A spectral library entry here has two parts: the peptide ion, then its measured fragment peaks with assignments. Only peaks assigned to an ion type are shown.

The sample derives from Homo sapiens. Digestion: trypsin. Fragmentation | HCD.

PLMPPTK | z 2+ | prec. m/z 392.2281
129.104, 0.122 [y1-H2O]; 130.088, 0.103 [y1-NH3]; 147.115, 0.113 [y1]; 181.100, 0.024 [PT-H2O internal]; 183.152, 0.624 [a2];
195.115, 0.023 [PP internal]; 199.111, 0.024 [PT internal]; 201.108, 0.049 [MP-CO internal]; 211.147, 0.415 [b2]; 229.103, 0.061 [MP internal];
230.153, 0.027 [y2-H2O]; 248.163, 0.060 [y2]; 278.152, 0.041 [y5-H2O++]; 296.165, 0.082 [PPT internal]; 326.158, 0.031 [MPP internal];
327.208, 0.035 [y3-H2O]; 342.189, 0.059 [b3]; 345.218, 0.199 [y3]; 424.262, 0.092 [y4-H2O]; 427.206, 0.029 [MPPT internal];
439.243, 0.082 [b4]; 442.272, 1.000 [y4]; 555.303, 0.070 [y5-H2O]; 573.314, 0.411 [y5]; 686.399, 0.192 [y6]
Confidence: firm, 99%

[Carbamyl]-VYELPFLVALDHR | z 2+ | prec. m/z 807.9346
120.081, 0.101 [Imm-F]; 136.076, 0.508 [Imm-Y]; 143.081, 0.158 [b1]; 175.119, 0.144 [y1]; 213.160, 0.031 [LV internal];
215.139, 0.022 [EL-CO internal]; 217.134, 0.075 [PF-CO internal]; 243.134, 0.021 [EL internal]; 245.128, 0.138 [PF internal]; 261.159, 0.023 [FL internal];
265.118, 0.091 [YE-CO internal]; 293.113, 0.554 [YE internal]; 294.167, 0.038 [y2-H2O]; 295.151, 0.022 [y2-NH3]; 306.145, 0.659 [b2];
312.178, 0.833 [y2]; 358.213, 0.102 [LPF internal]; 406.197, 0.035 [YEL internal]; 407.192, 0.039 [a3]; 427.204, 0.045 [y3];
435.187, 0.347 [b3]; 457.280, 0.039 [PFLV internal]; 520.277, 0.022 [a4]; 528.318, 0.053 [PFLVA internal]; 534.304, 0.057 [y9++];
540.288, 0.028 [y4]; 548.272, 0.042 [b4]; 611.326, 0.140 [y5]; 710.395, 0.149 [y6]; 823.479, 0.133 [y7];
970.545, 0.093 [y8]; 1049.593, 0.055 [y9-H2O]; 1050.570, 0.073 [y9-NH3]; 1067.599, 1.000 [y9]; 1180.685, 0.088 [y10];
1309.729, 0.040 [y11]; 1310.733, 0.046 [y11 isotope]; 1472.793, 0.031 [y12]
Confidence: firm, 99%

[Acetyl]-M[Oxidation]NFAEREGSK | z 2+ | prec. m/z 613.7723
120.081, 0.117 [Imm-F]; 129.102, 0.231 [y1-H2O]; 130.086, 0.137 [y1-NH3]; 147.113, 0.219 [y1]; 162.058, 0.083 [a1];
190.053, 0.878 [b1]; 216.134, 0.042 [y2-H2O]; 234.123, 0.162 [NF-CO internal]; 234.145, 0.095 [y2]; 240.097, 0.151 [b2-CH4SO];
262.117, 0.066 [NF internal]; 291.166, 0.130 [y3]; 304.096, 0.223 [b2]; 333.155, 0.030 [NFA internal]; 387.165, 0.080 [b3-CH4SO];
388.698, 0.041 [y7++]; 402.199, 0.030 [y4-H2O]; 420.207, 0.047 [y4]; 423.171, 0.050 [a3]; 451.164, 0.096 [b3];
462.235, 0.107 [y8++]; 510.742, 0.066 [y9-NH3++]; 519.254, 0.195 [y9++]; 576.308, 0.157 [y5]; 581.777, 1.000 [p-CH4SO++];
605.264, 0.107 [p-NH3++]; 687.342, 0.053 [y6-H2O]; 688.324, 0.040 [y6-NH3]; 705.352, 0.192 [y6]; 758.382, 0.084 [y7-H2O];
759.364, 0.064 [y7-NH3]; 776.389, 0.591 [y7]; 906.427, 0.037 [y8-NH3]; 923.456, 0.251 [y8]; 1016.439, 0.046 [b9-CH4SO];
1019.481, 0.044 [y9-H2O]; 1020.474, 0.140 [y9-NH3]; 1037.500, 0.467 [y9]; 1080.433, 0.042 [b9]
Confidence: good, 90%

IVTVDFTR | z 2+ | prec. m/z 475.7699
120.081, 0.012 [Imm-F]; 158.093, 0.011 [y1-NH3]; 173.129, 0.073 [VT-CO internal]; 175.119, 0.044 [y1]; 185.165, 0.539 [a2];
201.124, 0.036 [VT internal]; 213.160, 0.200 [b2]; 259.141, 0.010 [y2-NH3]; 296.197, 0.027 [b3-H2O]; 314.207, 0.017 [b3];
316.151, 0.012 [TVD internal]; 410.222, 0.051 [y7-H2O++]; 423.235, 0.102 [y3]; 466.764, 0.035 [p-H2O++]; 538.263, 0.160 [y4];
637.331, 0.120 [y5]; 720.370, 0.015 [y6-H2O]; 738.380, 1.000 [y6]; 819.439, 0.030 [y7-H2O]; 837.448, 0.125 [y7]
Confidence: firm, 99%